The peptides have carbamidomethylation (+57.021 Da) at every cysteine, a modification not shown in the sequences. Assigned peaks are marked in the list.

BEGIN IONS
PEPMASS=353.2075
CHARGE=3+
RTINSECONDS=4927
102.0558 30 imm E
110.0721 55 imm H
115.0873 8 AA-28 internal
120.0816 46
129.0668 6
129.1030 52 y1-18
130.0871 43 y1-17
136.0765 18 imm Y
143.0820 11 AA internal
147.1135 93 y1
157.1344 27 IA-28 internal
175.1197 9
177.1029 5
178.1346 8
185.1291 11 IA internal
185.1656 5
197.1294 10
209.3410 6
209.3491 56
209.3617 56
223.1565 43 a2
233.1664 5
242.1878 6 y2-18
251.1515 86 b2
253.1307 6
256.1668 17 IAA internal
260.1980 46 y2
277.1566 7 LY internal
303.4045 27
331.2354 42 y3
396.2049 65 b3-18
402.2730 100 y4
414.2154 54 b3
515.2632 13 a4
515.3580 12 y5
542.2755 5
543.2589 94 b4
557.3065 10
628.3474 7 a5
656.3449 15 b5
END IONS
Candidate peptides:
1) HLYEIAAIK | 0.99
Mods: none | Calculated mass: 1056.5968 Da | Error: +3.7 ppm | Explained intensity: 78% | Bonds covered: 7 of 8 | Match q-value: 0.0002 | Protein match: Large ribosomal subunit protein uL11m (mRpL11, Q9VFJ2) | Organism: Drosophila melanogaster | Order not shown by the fragments: H1-L2

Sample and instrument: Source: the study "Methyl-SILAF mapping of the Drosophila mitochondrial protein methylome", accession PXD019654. The biological source of the sample is Drosophila melanogaster. Protease: trypsin. The technique used to fragment the peptides was HCD.